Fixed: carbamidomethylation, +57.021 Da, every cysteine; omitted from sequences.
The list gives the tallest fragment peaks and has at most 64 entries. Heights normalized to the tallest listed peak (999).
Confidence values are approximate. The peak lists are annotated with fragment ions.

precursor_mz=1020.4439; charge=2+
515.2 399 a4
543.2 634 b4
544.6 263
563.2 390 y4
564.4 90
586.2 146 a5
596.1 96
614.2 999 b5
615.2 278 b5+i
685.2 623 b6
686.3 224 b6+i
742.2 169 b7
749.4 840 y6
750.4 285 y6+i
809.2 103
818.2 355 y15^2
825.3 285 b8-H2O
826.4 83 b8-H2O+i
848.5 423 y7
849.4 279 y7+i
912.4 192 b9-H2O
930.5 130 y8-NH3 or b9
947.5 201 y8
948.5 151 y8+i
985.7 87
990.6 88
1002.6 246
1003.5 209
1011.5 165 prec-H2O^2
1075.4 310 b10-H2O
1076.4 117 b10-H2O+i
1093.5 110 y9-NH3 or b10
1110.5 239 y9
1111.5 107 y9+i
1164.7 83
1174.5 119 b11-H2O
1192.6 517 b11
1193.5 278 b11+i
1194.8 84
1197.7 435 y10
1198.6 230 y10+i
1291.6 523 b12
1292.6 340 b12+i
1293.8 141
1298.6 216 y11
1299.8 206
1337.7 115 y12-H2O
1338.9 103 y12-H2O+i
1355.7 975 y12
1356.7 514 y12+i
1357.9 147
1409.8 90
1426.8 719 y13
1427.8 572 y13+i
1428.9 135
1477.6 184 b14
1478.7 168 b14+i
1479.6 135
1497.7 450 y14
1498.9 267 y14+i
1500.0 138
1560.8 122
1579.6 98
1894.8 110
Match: (-nh3)-CFDHAAGTSYVVGETWEK, high
Chemical formula: C91H126N22O30S | Protein's organism: Mus musculus | Stretches of unproven order: C1-D3, G13-E14, T15-K18

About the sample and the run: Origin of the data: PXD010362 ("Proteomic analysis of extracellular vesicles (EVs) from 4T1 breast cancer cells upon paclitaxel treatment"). Sampled organism(s): Mus musculus. Sample details: strain: 4T1; material: extracellular vesicles; treatment: vehicle (cremophor); time: 72 h; medium: EV-depleted medium with 5% FBS. Instrument: LTQ Orbitrap Elite. Fragment masses are of low resolution, good to about 0.5 m/z.